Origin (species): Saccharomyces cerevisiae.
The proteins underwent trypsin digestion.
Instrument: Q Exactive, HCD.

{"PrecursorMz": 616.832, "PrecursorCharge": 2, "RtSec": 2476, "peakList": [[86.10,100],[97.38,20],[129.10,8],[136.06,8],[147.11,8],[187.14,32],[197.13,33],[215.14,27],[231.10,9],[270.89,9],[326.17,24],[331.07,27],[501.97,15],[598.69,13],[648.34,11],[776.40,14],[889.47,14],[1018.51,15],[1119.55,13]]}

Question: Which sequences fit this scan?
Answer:
1) ITELQLQEMK - secure, 99%

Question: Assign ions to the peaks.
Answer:
147.11	y1
648.34	y5
776.40	y6
889.47	y7
1018.51	y8
1119.55	y9
215.14	b2
129.10	y1-H2O
197.13	b2-H2O
326.17	b3-H2O
187.14	a2
231.10	TE internal
86.10	immonium L/I